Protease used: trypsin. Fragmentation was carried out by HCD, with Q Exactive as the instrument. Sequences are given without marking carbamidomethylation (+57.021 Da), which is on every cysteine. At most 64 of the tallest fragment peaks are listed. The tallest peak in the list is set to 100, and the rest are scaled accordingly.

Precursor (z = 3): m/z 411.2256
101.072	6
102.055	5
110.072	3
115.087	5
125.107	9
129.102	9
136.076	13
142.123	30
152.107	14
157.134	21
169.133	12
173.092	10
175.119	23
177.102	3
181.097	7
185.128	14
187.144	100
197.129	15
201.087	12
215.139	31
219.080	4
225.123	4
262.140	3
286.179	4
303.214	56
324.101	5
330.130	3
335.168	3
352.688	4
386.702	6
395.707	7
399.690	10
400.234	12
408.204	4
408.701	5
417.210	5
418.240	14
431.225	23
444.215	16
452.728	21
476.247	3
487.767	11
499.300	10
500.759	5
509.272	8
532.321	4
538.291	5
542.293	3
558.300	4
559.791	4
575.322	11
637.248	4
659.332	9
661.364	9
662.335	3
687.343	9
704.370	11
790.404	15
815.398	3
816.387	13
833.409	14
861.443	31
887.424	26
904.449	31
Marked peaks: 175.119 (y1+ +R); 303.214 (y2+ +K); 418.240 (y3+ +D); 575.322 (y4+ +R(cit)); 704.370 (y5+ +E); 352.688 (y5++); 833.409 (y6+ +E); 417.210 (y6++); 904.449 (y7+ +A); 452.728 (y7++); 509.272 (y8++ +I); 559.791 (y9++ +T); 215.139 (b2+ +LT); 400.234 (y3-H2O+); 558.300 (y4-NH3+); 687.343 (y5-NH3+); 815.398 (y6-H2O+); 816.387 (y6-NH3+); 408.204 (y6-H2O++); 408.701 (y6-NH3++); 887.424 (y7-NH3+); 444.215 (y7-NH3++); 500.759 (y8-NH3++); 197.129 (b2-H2O+); 187.144 (a2+); 157.134 (int. IA-CO); 173.092 (int. AE-CO); 185.128 (int. IA); 201.087 (int. AE); 286.179 (int. TIA); 330.130 (int. AEE); 102.055 (imm. E)
Matches:
  LTIAEER(cit)DKR	90%
Theoretical neutral mass: 1230.6568 Da | Backbone bonds with an ion: 9 of 9 | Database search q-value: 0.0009 | Observed mass: 1230.655 Da